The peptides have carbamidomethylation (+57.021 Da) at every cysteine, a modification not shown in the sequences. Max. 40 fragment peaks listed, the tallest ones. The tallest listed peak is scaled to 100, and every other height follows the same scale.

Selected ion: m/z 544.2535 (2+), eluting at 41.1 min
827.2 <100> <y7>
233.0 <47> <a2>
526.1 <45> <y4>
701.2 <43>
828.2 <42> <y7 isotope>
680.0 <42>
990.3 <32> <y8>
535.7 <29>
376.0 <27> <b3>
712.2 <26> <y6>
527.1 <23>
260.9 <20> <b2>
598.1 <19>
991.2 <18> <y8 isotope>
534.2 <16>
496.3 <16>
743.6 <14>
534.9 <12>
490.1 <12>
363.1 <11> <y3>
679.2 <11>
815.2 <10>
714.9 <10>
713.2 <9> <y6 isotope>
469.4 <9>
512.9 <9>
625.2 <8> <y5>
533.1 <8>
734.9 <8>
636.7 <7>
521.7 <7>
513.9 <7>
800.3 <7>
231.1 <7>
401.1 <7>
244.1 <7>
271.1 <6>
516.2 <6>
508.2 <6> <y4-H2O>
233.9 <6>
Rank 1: PYDSVYSEK - 0.99
Formula: C49H70N10O18
Precursor error: +5.0 ppm
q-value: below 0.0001
Source protein: Putrescine export system permease protein SapC (sapC, P0AGH5)
Protein's organism: Escherichia coli
Observed mass: 1086.492 Da

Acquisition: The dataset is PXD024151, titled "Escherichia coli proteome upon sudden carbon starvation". In terms of species, the sample is from Escherichia coli. Sample details: material: cells. Digestion was done with trypsin. Fragmentation: CID; instrument: LTQ Orbitrap Elite. Low-resolution MS/MS; allow 0.5 m/z on fragment masses.